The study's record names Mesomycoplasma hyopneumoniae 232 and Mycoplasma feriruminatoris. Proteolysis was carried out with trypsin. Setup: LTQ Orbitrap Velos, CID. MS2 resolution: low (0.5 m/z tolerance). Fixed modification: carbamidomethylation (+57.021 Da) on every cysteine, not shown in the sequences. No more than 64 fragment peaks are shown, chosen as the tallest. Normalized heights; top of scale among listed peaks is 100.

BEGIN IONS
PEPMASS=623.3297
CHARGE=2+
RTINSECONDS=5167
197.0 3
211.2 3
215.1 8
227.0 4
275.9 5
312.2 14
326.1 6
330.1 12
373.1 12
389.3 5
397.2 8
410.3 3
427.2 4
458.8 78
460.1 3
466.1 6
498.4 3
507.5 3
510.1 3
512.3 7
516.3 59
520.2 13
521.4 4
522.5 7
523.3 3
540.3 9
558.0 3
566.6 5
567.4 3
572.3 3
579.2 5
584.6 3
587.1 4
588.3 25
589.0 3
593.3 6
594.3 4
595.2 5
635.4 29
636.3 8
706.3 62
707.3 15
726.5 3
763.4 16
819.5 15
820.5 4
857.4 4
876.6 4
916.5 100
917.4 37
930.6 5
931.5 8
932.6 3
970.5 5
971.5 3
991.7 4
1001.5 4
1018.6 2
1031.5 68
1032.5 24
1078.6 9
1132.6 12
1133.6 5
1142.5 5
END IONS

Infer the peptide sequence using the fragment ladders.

Converting the precursor at m/z 623.3297 (2+) to neutral mass gives 1244.645 Da.

Series: y; read from: C-terminus; start: water plus a proton (19.018):
y 389.3: +370.3 = a gap, left open
y 520.2: +130.9 = M
y 635.4: +115.2 = D
y 706.3: +70.9 = A
y 819.5: +113.2 = L/I
y 916.5: +97.0 = P
y 1031.5: +115.0 = D
y 1132.6: +101.1 = T
The gap from the last y ion to the whole peptide (MH+) is 113.1, which corresponds to L/I

b ladder, starting at 1.007 for a proton, read from the N-terminus:
b2 215.1: +214.1 = maybe D + V, or L/I + T; order not shown
b3 330.1: +115.0 = D
b4 427.2: +97.1 = P
b5 540.3: +113.1 = L/I
b 726.5: +186.2 = maybe W, or A + D, or E + G, or S + V; order not shown
b 857.4: +130.9 = M
b 970.5: +113.1 = L/I
The whole peptide (MH+ - H2O) lies 257.1 above the last b ion, matching maybe A + W, or C(+57.02) + P, or E + K/Q, or R + T; order not shown

Result: LTDPLADML{257.1}, incomplete where a mass is shown. L is written for L/I.

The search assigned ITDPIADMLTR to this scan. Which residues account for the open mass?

- TR: calculated 257.149, observed 257.1
The peptide's calculated mass is 1244.643 Da.

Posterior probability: 0.99
Ions assigned: y3 at 389.3, y4 at 520.2, y5 at 635.4, y6 at 706.3, y7 at 819.5, y8 at 916.5, y8++ at 458.8, y9 at 1031.5, y9++ at 516.3, y10 at 1132.6, b2 at 215.1, b3 at 330.1, b4 at 427.2, b5 at 540.3, b7 at 726.5, b8 at 857.4, b9 at 970.5, b3-H2O at 312.2, b6-H2O at 593.3, a5 at 512.3, y5 iso1 at 636.3, y6 iso1 at 707.3, y7 iso1 at 820.5, y8 iso1 at 917.4, b9 iso1 at 971.5, y9 iso1 at 1032.5, y10 iso1 at 1133.6